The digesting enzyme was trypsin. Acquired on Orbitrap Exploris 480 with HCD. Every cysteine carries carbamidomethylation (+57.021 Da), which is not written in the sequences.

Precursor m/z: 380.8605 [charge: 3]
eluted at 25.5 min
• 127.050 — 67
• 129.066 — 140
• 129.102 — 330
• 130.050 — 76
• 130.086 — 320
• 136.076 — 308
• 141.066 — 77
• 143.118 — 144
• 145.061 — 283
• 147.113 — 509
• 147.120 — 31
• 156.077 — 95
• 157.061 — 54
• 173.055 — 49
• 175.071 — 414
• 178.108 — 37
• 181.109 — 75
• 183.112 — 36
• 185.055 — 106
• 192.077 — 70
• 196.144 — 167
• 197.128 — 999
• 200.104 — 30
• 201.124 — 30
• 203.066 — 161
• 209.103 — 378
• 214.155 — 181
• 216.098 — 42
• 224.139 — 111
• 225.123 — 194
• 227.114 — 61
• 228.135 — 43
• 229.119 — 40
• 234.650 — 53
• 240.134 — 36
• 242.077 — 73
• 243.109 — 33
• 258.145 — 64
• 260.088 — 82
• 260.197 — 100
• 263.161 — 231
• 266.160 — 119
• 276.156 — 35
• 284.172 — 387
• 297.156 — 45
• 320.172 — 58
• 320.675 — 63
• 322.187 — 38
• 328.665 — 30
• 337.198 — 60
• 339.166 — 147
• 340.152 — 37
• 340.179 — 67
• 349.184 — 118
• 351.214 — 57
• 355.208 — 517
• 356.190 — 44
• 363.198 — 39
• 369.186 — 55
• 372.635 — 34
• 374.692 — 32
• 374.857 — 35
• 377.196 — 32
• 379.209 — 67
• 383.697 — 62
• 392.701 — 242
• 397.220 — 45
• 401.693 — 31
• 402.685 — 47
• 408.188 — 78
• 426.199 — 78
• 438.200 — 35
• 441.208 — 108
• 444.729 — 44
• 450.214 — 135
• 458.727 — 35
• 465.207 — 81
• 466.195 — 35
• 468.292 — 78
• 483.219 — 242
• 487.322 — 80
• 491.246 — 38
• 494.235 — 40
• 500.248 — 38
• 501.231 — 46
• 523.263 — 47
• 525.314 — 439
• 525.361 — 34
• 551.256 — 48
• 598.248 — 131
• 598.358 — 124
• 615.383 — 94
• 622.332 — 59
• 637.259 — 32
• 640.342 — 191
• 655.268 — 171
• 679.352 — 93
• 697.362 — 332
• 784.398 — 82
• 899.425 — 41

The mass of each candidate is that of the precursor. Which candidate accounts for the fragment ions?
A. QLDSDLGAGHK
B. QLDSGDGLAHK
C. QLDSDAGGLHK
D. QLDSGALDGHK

Answer: B

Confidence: 99%
Peak labels:
int(SG-18)	127.050
y1-18	129.102
y1-17	130.086
int(SG)	145.061
y1	147.113
int(GD)	173.055
int(DS-28)	175.071
y3(2+)	178.108
int(AH-28)	181.109
int(DS-18)	185.055
int(LD-28)	201.124
int(DS)	203.066
int(AH)	209.103
a2	214.155
b2-18	224.139
b2-17	225.123
int(LD)	229.119
y4(2+)	234.650
int(DSG-18)	242.077
int(DSG)	260.088
y5(2+)	263.161
y2-18	266.160
y2	284.172
y6(2+)	320.675
int(LAH)	322.187
y3-18	337.198
b3-18	339.166
b3-17	340.152
y7-18(2+)	340.179
y7(2+)	349.184
y3	355.208
prec-18(3+)	374.857
int(GLAH)	379.209
y8-18(2+)	383.697
y8(2+)	392.701
b4-18	426.199
y9-18(2+)	441.208
y9(2+)	450.214
y4	468.292
b5-18	483.219
b5	501.231
y5	525.314
b6-18	598.248
y6-18	622.332
y6	640.342
b7-18	655.268
y7-18	679.352
y7	697.362
y8	784.398
y9	899.425